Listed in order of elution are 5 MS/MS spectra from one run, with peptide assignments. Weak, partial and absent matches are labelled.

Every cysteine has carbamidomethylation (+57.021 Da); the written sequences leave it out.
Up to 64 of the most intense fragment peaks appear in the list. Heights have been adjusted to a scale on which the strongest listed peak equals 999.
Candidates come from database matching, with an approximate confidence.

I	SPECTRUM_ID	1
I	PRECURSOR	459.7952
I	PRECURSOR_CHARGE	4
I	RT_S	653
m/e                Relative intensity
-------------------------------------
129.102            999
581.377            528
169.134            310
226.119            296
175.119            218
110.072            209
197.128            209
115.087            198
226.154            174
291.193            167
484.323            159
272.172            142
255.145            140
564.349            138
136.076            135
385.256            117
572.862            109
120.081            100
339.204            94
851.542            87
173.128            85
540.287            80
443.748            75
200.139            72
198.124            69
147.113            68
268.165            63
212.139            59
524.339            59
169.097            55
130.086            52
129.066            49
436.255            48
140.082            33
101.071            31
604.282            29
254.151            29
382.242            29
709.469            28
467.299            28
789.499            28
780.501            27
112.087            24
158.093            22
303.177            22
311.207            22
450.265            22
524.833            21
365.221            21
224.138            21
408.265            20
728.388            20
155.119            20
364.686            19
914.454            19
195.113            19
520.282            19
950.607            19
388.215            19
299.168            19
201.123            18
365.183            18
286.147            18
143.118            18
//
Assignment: PQLKPKPPVAAKPVIPR, confident
Theoretical neutral mass: 1835.1509 Da
Protein match: HCLS1-binding protein 3 (HS1BP3, Q53T59)
Residues the ladder does not order: P1-Q2
Fragment ions: 581.377 (y5) | 169.134 (int PV-CO) | 226.119 (b2) | 175.119 (y1) | 197.128 (int PV) | 226.154 (int KP) | 291.193 (y5++) | 484.323 (y4) | 272.172 (y2) | 255.145 (y2-NH3) | 564.349 (b5) | 385.256 (y3) | 572.862 (y11++) | 339.204 (b3) | 851.542 (y8) | 200.139 (int AK) | 198.124 (a2) | 268.165 (int PVA) | 524.339 (y10++) | 436.255 (int PPVAA) | 101.071 (imm(Q)) | 382.242 (y11+++) | 709.469 (y6) | 467.299 (b4) | 789.499 (b7) | 780.501 (y7) | 112.087 (imm(R-NH3)) | 158.093 (y1-NH3) | 311.207 (a3) | 450.265 (b4-NH3) | 365.221 (int PPVA) | 195.113 (int PP) | 950.607 (y9)

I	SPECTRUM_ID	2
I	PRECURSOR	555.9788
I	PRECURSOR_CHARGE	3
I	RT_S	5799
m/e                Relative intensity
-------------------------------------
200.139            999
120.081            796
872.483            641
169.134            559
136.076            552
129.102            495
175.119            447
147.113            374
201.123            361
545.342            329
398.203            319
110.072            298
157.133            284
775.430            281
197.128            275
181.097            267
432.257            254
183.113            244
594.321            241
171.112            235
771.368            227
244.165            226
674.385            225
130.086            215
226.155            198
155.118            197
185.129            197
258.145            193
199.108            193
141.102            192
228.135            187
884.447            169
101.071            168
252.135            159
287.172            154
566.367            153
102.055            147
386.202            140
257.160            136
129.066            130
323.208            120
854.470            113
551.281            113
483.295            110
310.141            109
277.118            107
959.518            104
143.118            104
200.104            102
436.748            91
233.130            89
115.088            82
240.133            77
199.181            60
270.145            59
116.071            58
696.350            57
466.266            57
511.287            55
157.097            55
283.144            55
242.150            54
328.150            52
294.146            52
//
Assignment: PVPTAQLSPTEISAVR, confident
Theoretical neutral mass: 1664.9097 Da
Protein match: Nucleolar protein 4-like (NOL4L, Q96MY1)
Residues the ladder does not order: P1-V2, P3-A5, S13-V15
Fragment ions: 872.483 (y8) | 169.134 (a2) | 175.119 (y1) | 545.342 (y5) | 398.203 (int PTAQ) | 775.430 (y7) | 197.128 (b2) | 432.257 (y4) | 594.321 (b6) | 674.385 (y6) | 258.145 (int SAV) | 101.071 (imm(Q)) | 252.135 (int PTA-H2O) | 102.055 (imm(E)) | 257.160 (y2-NH3) | 854.470 (y8-H2O) | 310.141 (int PTE-H2O) | 959.518 (y9) | 436.748 (y8++) | 240.133 (int SAV-H2O) | 270.145 (int PTA) | 466.266 (b5) | 511.287 (int PTAQL) | 328.150 (int PTE)

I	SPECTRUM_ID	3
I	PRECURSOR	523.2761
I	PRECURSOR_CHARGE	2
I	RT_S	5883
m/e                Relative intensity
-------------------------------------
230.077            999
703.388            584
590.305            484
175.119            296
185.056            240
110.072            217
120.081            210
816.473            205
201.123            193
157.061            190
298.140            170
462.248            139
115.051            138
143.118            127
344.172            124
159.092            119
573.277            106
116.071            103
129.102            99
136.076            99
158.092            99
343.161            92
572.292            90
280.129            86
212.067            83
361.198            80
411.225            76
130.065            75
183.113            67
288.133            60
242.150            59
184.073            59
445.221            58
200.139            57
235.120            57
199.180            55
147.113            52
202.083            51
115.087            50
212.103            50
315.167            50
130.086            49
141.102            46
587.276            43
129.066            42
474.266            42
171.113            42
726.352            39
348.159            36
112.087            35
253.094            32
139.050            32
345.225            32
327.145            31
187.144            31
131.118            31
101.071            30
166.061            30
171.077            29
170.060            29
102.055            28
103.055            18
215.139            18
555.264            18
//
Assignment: N[Deamidated]NIIQTWR, tentative; or NN[Deamidated]IIQTWR, tentative
Protein match: Glycine--tRNA ligase (GARS1, P41250)
Fragment ions (first sequence): 230.077 (b2) | 703.388 (y5) | 590.305 (y4) | 175.119 (y1) | 816.473 (y6) | 462.248 (y3) | 344.172 (y2-NH3) | 159.092 (imm(W)) | 573.277 (y4-NH3) | 158.092 (y1-NH3) | 343.161 (b3) | 572.292 (y4-H2O) | 212.067 (b2-H2O) | 361.198 (y2) | 288.133 (int TW) | 242.150 (int IQ) | 445.221 (y3-NH3) | 202.083 (a2) | 315.167 (a3) | 112.087 (imm(R-NH3)) | 101.071 (imm(Q))

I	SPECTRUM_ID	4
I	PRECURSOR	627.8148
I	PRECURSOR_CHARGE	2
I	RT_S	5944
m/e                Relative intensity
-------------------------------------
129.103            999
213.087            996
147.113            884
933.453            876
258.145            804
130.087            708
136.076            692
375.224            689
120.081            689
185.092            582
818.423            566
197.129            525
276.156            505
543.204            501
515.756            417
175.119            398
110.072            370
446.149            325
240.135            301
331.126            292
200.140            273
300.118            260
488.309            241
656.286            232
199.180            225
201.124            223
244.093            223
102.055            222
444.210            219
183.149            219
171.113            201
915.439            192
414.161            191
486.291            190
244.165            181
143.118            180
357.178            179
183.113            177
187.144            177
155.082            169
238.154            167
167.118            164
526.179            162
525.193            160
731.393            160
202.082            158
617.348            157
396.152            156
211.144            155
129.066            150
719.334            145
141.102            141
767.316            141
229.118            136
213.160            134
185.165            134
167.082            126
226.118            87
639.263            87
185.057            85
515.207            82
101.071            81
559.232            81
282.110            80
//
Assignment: [Gln->pyro-Glu]-QLPDSNEIVEK, confident
Theoretical neutral mass: 1253.6139 Da
Protein match: Prostaglandin G/H synthase 2 (PTGS2, P35354)
Residues the ladder does not order: Q1-L2
Fragment ions: 129.103 (y1-H2O) | 147.113 (y1) | 933.453 (y8) | 258.145 (y2-H2O) | 130.087 (y1-NH3) | 375.224 (y3) | 818.423 (y7) | 197.129 (a2) | 276.156 (y2) | 543.204 (int PDSNE) | 515.756 (y9++) | 446.149 (int DSNE) | 331.126 (int SNE) | 300.118 (int PDS) | 488.309 (y4) | 656.286 (int PDSNEI) | 102.055 (imm(E)) | 444.210 (int SNEI) | 915.439 (y8-H2O) | 414.161 (int PDSN) | 357.178 (int NEI) | 731.393 (y6) | 617.348 (y5) | 767.316 (b7) | 101.071 (imm(Q)) | 282.110 (int PDS-H2O)

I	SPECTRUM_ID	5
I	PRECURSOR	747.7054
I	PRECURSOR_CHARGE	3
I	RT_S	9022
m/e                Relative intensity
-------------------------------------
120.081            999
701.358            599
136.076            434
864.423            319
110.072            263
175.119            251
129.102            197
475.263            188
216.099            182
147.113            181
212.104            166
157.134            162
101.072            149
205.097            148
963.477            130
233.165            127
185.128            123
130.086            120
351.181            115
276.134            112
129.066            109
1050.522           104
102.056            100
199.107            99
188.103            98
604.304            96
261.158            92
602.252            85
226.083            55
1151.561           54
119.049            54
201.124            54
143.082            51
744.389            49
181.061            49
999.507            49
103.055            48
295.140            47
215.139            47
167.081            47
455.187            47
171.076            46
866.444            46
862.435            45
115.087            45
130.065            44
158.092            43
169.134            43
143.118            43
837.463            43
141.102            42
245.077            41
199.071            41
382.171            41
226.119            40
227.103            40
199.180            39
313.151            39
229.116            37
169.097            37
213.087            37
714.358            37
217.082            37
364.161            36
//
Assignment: NTGGAAFIFPNTSVYPEATQR, fairly confident
Theoretical neutral mass: 2240.0862 Da
Protein match: Transcriptional regulator ERG (ERG, P11308)
Residues the ladder does not order: N1-T2, G3-N11, S13-V14, A18-Q20
Fragment ions: 120.081 (imm(F)) | 701.358 (y6) | 136.076 (imm(Y)) | 864.423 (y7) | 175.119 (y1) | 475.263 (y4) | 216.099 (b2) | 212.104 (int PN) | 101.072 (imm(Q)) | 233.165 (int FI-CO) | 351.181 (y6++) | 129.066 (int GA) | 1050.522 (y9) | 102.056 (imm(E)) | 199.107 (int PE-CO) | 188.103 (a2) | 604.304 (y5) | 261.158 (int FI) | 602.252 (b7-NH3) | 1151.561 (y10) | 143.082 (int AA) | 295.140 (int PNT-H2O) | 455.187 (b6-NH3) | 115.087 (int AA-CO) | 158.092 (y1-NH3) | 199.071 (b2-NH3) | 227.103 (int PE) | 313.151 (int PNT) | 714.358 (b8-H2O)

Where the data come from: Species of origin: Homo sapiens. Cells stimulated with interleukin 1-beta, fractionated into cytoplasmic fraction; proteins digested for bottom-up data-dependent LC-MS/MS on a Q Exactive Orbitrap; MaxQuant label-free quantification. Recorded for this sample: strain: HUVEC (primary human umbilical vein endothelial cells); material: endothelial cells; treatment: interleukin 1-beta; extract: cytoplasmic fraction; method: Q Exactive, data-dependent acquisition, label-free. The peptides come from proteins digested with trypsin. Fragmentation technique: HCD.